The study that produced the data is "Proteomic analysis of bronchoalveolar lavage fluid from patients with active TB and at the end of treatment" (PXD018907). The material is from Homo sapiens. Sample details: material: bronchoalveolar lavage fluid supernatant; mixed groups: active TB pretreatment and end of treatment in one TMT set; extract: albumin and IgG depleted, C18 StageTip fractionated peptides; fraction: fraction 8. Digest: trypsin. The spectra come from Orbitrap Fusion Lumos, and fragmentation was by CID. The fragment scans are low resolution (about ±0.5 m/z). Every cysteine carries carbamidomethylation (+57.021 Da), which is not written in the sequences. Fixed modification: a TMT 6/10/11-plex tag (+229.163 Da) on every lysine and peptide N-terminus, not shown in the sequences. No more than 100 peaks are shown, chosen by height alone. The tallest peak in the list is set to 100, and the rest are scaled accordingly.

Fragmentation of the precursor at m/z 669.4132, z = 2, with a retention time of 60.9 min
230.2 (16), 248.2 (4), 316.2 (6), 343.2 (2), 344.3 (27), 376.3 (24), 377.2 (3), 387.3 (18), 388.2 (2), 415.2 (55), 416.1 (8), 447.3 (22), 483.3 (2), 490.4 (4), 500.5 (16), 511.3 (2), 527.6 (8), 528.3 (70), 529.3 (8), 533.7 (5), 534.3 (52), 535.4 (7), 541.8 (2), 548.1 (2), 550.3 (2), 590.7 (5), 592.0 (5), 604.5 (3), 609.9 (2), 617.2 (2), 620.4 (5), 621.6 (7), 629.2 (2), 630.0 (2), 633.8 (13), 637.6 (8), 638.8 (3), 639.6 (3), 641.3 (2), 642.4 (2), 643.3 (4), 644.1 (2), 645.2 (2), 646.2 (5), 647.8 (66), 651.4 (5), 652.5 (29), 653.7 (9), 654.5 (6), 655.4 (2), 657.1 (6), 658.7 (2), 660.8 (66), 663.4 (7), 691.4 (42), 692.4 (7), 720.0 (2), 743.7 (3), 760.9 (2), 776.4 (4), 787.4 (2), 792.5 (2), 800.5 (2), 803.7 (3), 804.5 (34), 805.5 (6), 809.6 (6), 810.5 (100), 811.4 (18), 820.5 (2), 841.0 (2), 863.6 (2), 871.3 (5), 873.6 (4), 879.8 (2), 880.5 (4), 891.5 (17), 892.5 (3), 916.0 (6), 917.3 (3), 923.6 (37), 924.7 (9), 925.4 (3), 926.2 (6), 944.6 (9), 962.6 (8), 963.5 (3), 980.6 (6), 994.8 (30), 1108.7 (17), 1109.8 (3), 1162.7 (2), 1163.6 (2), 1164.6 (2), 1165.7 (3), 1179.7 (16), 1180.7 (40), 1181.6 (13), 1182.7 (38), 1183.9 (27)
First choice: NAIYLSAK [0.99]
PTMs: only the fixed ones
Calculated mass: 1336.8120 Da
Error: -0.1 ppm
Backbone bonds with an ion: 7 of 7
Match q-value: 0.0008
Protein's organism: Homo sapiens
Neutral mass: 1336.812 Da
Matched peaks:
316.2 a1
344.3 b1
376.3 y1
377.2 y1 isotope
387.3 a2
415.2 b2
416.1 b2 isotope
447.3 y2
500.5 a3
511.3 b3-NH3
528.3 b3
529.3 b3 isotope
534.3 y3
535.4 y3 isotope
660.8 parent-H2O++
663.4 a4
691.4 b4
692.4 b4 isotope
792.5 y5-H2O
804.5 b5
805.5 b5 isotope
810.5 y5
811.4 y5 isotope
873.6 b6-H2O
891.5 b6
892.5 b6 isotope
923.6 y6
924.7 y6 isotope
944.6 b7-H2O
962.6 b7
963.5 b7 isotope
994.8 y7